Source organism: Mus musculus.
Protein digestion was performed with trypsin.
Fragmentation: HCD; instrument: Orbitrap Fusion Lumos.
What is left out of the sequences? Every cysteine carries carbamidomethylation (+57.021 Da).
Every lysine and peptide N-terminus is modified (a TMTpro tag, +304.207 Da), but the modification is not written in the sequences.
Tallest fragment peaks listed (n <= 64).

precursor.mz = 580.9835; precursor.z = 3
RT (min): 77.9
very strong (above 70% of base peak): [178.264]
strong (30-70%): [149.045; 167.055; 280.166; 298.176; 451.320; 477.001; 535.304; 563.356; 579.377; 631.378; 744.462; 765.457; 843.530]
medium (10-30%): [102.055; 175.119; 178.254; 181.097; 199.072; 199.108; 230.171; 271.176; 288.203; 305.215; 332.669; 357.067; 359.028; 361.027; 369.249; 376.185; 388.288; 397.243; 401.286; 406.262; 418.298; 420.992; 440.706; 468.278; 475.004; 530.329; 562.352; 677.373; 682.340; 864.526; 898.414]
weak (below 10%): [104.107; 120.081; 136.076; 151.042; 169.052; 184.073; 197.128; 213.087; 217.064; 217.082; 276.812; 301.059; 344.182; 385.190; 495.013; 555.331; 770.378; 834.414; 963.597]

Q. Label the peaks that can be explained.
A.
ion	m/z
y1 +R	175.119
y2 +L	288.203
y3 +I	401.286
y4 +E	530.329
y5 +T	631.378
y6 +L	744.462
y7 +V	843.530
b1 +T	406.262
b2 +E	535.304
b3 +M(+15.99)	682.340
b5 +SE	898.414
y2-NH3	271.176
b5-CH4SO	834.414
internal-LTE	344.182
immonium E	102.055
whole tag	305.215

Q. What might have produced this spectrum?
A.
1. TEM(+15.99)SEVLTEILR	almost certain

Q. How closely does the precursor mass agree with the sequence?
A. The calculated m/z is 580.9839, so the error is -0.8 ppm.

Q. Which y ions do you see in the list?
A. y1, y2, y3, y4, y5, y6 and y7.

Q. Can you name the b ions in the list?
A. b1, b2, b3 and b5.

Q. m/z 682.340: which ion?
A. The peak at m/z 682.340 is b3: the first 3 residues (TEM), charge 1+.